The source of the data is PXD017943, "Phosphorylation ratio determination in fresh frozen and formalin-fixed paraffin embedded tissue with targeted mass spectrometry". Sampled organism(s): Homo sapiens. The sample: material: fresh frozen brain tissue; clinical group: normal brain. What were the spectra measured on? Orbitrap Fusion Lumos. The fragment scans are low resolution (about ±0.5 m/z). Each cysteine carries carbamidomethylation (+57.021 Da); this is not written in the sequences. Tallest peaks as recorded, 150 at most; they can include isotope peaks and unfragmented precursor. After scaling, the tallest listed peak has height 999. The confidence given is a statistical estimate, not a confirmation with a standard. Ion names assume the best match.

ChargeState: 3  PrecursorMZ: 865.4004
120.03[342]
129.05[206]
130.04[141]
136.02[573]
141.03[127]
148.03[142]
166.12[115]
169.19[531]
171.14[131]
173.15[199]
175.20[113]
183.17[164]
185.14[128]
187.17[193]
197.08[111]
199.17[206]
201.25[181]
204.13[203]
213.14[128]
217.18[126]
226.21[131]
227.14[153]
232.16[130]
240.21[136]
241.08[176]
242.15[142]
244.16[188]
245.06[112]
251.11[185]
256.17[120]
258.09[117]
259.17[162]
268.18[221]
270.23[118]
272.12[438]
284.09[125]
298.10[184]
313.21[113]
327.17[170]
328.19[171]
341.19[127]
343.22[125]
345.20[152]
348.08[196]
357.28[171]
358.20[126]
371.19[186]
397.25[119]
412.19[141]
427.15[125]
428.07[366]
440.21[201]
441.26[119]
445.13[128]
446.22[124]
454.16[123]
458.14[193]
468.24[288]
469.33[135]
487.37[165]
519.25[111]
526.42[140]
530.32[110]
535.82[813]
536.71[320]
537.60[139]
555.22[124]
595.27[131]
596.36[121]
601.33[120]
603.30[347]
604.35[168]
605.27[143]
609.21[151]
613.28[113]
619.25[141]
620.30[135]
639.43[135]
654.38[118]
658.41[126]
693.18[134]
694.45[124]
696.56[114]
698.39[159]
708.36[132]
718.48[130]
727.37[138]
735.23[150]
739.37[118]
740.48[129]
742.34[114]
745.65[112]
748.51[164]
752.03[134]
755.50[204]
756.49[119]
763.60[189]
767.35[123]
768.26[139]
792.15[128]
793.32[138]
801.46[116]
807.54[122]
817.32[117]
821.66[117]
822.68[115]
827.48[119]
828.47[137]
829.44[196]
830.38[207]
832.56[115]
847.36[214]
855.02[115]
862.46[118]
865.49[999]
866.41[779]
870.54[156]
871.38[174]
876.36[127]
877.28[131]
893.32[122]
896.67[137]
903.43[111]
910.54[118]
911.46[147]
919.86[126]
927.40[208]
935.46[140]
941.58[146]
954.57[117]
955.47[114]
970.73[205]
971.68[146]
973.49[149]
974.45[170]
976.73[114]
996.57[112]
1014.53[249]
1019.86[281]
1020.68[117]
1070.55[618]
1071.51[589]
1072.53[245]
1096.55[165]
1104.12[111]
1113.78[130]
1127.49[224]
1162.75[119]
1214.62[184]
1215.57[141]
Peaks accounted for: 175.20 [y1]; 232.16 [y2]; 345.20 [y3]; 755.50 [y6]; 927.40 [y8]; 1014.53 [y9]; 1127.49 [y10]; 1214.62 [y11]; 855.02 [y15++]; 272.12 [b3]; 343.22 [b4]; 1070.55 [b11-H3PO4]; 244.16 [a3]; 173.15 [b2 or y3++]; 458.14 [b5 or y4]; 870.54 [y7 or y16-H3PO4++]; 756.49 [y6 isotope]; 1215.57 [y11 isotope]
Best match: DGVADVSIEDS[Phospho]VISLSGDHCIIGR
Probability: 60%
Also possible: DGVADVSIEDSVIS[Phospho]LSGDHCIIGR (30%); DGVADVS[Phospho]IEDSVISLSGDHCIIGR (10%)
Taxon: Homo sapiens